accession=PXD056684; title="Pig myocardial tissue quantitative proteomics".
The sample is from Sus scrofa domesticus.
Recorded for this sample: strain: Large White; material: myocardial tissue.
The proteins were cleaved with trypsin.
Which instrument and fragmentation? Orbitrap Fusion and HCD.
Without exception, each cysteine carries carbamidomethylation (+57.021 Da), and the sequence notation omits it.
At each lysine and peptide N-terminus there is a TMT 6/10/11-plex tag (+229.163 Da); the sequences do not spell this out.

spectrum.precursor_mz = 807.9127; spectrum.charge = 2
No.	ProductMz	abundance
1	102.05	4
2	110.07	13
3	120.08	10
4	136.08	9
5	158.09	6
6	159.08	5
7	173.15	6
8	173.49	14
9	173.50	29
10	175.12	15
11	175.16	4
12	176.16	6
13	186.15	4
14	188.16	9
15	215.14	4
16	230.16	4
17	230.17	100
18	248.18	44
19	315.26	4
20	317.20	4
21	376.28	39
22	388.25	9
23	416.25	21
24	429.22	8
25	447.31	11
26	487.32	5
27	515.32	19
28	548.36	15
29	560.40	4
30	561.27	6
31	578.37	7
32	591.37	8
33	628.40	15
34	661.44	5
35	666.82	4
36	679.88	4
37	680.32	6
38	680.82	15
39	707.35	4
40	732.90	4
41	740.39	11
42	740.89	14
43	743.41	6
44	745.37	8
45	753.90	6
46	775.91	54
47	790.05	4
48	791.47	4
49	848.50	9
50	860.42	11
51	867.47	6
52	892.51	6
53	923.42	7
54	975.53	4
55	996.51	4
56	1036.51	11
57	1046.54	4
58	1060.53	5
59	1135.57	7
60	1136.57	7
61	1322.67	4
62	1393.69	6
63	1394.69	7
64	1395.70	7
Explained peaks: 102.05 immonium E, 136.08 immonium Y, 158.09 y1-NH3, 175.12 y1, 230.17 intact tag, 388.25 a1, 416.25 b1, 429.22 y4-CH4SO, 487.32 a2, 515.32 b2, 628.40 b3, 775.91 precursor-CH4SO++, 791.47 b4, 892.51 b5, 923.42 y8-CH4SO, 1036.51 y9-CH4SO, 1135.57 y10-CH4SO, 1136.57 y10-CH4SO M+1
Best hit: WVIYTTEM[Oxidation]NGR, probability 99%
Error: +2.1 ppm
Residues the ladder does not order: T6-G10